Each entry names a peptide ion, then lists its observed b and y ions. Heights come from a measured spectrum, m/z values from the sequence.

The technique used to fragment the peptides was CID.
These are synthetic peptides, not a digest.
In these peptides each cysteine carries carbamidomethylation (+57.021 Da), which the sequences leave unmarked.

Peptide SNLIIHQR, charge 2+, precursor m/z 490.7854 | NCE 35
175.119:3 y1; 202.082:36 b2; 277.164:3 y4²⁺; 303.178:20 y2; 315.166:47 b3; 333.706:5 y5²⁺; 390.248:32 y6²⁺; 428.250:21 b4
440.236:54 y3; 447.269:6 y7²⁺; 541.334:6 b5; 553.320:100 y4; 666.405:62 y5; 678.393:13 b6; 779.489:14 y6; 806.452:5 b7
893.532:1 y7

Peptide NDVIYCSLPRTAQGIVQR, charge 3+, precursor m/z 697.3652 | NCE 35
230.077:6 b2; 258.169:3 y4²⁺; 303.178:1 y2; 329.146:27 b3; 386.227:2 y7²⁺; 402.246:4 y3; 442.230:11 b4; 514.802:3 y9²⁺
515.330:3 y4; 563.328:42 y10²⁺; 572.352:7 y5; 605.293:5 b5; 609.800:6 b10²⁺; 619.870:9 y11²⁺; 663.386:17 y12²⁺; 700.410:1 y6
743.401:23 y13²⁺; 765.324:8 b6; 771.447:13 y7; 788.383:4 b14²⁺; 824.933:83 y14²⁺; 844.925:3 b15²⁺; 852.356:3 b7; 872.495:3 y8
881.475:100 y15²⁺; 894.459:2 b16²⁺; 931.009:38 y16²⁺; 958.488:3 b17²⁺; 965.440:7 b8; 988.523:2 y17²⁺; 1028.596:1 y9; 1062.492:1 b9
1125.649:1 y10; 1218.594:1 b10; 1238.733:1 y11; 1390.678:1 b12; 1518.737:1 b13; 1575.758:1 b14

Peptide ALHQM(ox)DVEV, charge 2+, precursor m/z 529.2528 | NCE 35
185.128:3 b2; 247.129:6 y2; 299.144:9 b5²⁺; 322.187:1 b3; 346.197:1 y3; 406.192:8 b7²⁺; 437.192:1 y7²⁺; 450.246:3 b4
461.224:11 y4; 470.713:100 b8²⁺; 597.281:2 b5; 608.260:1 y5; 712.308:2 b6; 736.318:2 y6; 811.377:41 b7; 873.377:1 y7
940.419:28 b8

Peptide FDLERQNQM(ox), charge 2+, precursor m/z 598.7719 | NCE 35
166.053:1 y1; 263.103:21 b2; 294.112:19 y2; 331.169:1 b5²⁺; 376.187:16 b3; 395.198:1 b6²⁺; 408.155:27 y3; 411.182:1 y6²⁺
452.220:4 b7²⁺; 467.724:94 y7²⁺; 505.229:21 b4; 516.249:32 b8²⁺; 525.238:8 y8²⁺; 536.213:18 y4; 661.330:35 b5; 692.314:73 y5
789.389:53 b6; 821.357:44 y6; 903.432:59 b7; 934.441:27 y7; 1031.490:100 b8; 1049.468:5 y8

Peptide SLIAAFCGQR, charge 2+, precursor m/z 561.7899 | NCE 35
175.119:4 y1; 201.123:17 b2; 303.178:5 y2; 314.207:30 b3; 334.153:1 y5²⁺; 360.199:28 y3; 369.671:1 y6²⁺; 385.245:23 b4
405.190:6 y7²⁺; 456.282:37 b5; 461.732:100 y8²⁺; 518.274:2 y9²⁺; 520.230:40 y4; 603.350:18 b6; 667.298:92 y5; 738.335:68 y6
763.381:20 b7; 809.372:95 y7; 820.402:5 b8; 922.456:23 y8; 948.461:13 b9

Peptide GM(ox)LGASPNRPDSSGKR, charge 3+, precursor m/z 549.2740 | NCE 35
175.119:1 y1; 205.064:10 b2; 224.137:1 y4²⁺; 267.653:1 y5²⁺; 303.214:1 y2; 318.148:6 b3; 325.167:1 y6²⁺; 360.235:1 y3
373.693:1 y7²⁺; 375.170:2 b4; 446.207:4 b5; 447.267:1 y4; 450.721:1 b9²⁺; 451.744:1 y8²⁺; 499.248:1 b10²⁺; 508.765:1 y9²⁺
533.239:4 b6; 534.299:6 y5; 557.292:14 y10²⁺; 600.808:19 y11²⁺; 630.292:1 b7; 636.326:17 y12²⁺; 643.793:1 b13²⁺; 649.326:1 y6
664.837:100 y13²⁺; 672.304:1 b14²⁺; 721.379:96 y14²⁺; 736.352:1 b15²⁺; 744.334:1 b8; 746.379:2 y7; 900.436:1 b9; 902.480:1 y8
997.488:1 b10; 1112.515:1 b11; 1113.576:1 y10; 1199.547:1 b12

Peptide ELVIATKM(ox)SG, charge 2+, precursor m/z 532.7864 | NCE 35
163.071:5 y2; 243.134:21 b2; 270.128:5 y5²⁺; 310.107:13 y3; 342.202:55 b3; 362.189:6 y7²⁺; 378.237:6 b7²⁺; 411.723:14 y8²⁺
438.202:62 y4; 451.754:12 b8²⁺; 455.286:24 b4; 468.265:10 y9²⁺; 495.270:93 b9²⁺; 526.324:12 b5; 539.249:24 y5; 610.286:100 y6
627.371:18 b6; 723.371:76 y7; 755.466:10 b7; 822.439:26 y8; 902.502:17 b8; 935.523:1 y9

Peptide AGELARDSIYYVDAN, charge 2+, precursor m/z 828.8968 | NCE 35
258.108:1 b3; 319.125:14 y3; 357.182:1 b7²⁺; 371.193:2 b4; 418.193:17 y4; 442.230:2 b5; 457.241:1 b9²⁺; 538.772:4 b10²⁺
581.257:36 y5; 598.331:8 b6; 608.286:1 y10²⁺; 620.304:33 b11²⁺; 643.804:1 y11²⁺; 669.838:21 b12²⁺; 700.346:2 y12²⁺; 713.358:28 b7
727.352:78 b13²⁺; 744.320:53 y6; 762.870:44 b14²⁺; 793.378:3 y14²⁺; 800.390:10 b8; 857.404:4 y7; 913.474:100 b9; 944.436:2 y8
1059.463:2 y9; 1076.537:95 b10; 1215.564:3 y10; 1239.600:63 b11; 1286.601:2 y11; 1338.669:73 b12; 1399.685:1 y12; 1453.696:11 b13
1524.733:2 b14

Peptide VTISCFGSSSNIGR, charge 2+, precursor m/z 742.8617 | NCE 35
232.140:18 y2; 314.207:1 b3; 345.224:11 y3; 389.196:1 y8²⁺; 401.239:5 b4; 459.267:22 y4; 546.299:33 y5; 561.270:12 b5
586.262:7 y11²⁺; 633.331:51 y6; 642.804:91 y12²⁺; 693.328:25 y13²⁺; 708.339:12 b6; 720.363:61 y7; 765.360:7 b7; 777.385:100 y8
852.392:9 b8; 924.453:80 y9; 939.424:5 b9; 1026.456:6 b10; 1084.484:42 y10; 1140.499:6 b11; 1171.516:67 y11; 1253.583:39 b12
1284.600:12 y12; 1310.604:6 b13

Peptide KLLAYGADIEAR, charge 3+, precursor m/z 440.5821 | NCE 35
175.119:2 y1; 188.103:1 y3²⁺; 213.657:1 b4²⁺; 242.186:2 b2; 244.645:20 y4²⁺; 246.156:23 y2; 295.189:1 b5²⁺; 302.158:34 y5²⁺
323.700:9 b6²⁺; 337.677:8 y6²⁺; 355.270:9 b3; 359.218:47 b7²⁺; 366.188:16 y7²⁺; 375.199:100 y3; 416.732:55 b8²⁺; 426.307:17 b4
447.719:4 y8²⁺; 473.274:69 b9²⁺; 483.238:7 y9²⁺; 488.283:36 y4; 537.795:19 b10²⁺; 539.780:2 y10²⁺; 573.314:3 b11²⁺; 589.371:20 b5
596.322:1 y11²⁺; 603.310:49 y5; 646.392:23 b6; 674.347:3 y6; 717.429:21 b7; 731.368:4 y7; 832.456:30 b8; 894.432:1 y8
945.540:2 b9

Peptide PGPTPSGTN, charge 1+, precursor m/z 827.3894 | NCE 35
252.134:1 b3; 291.130:1 y3; 353.182:12 b4; 378.162:2 y4; 450.235:3 b5; 475.215:100 y5; 537.267:6 b6; 576.262:13 y6
594.288:5 b7; 673.315:42 y7; 695.336:11 b8; 730.337:16 y8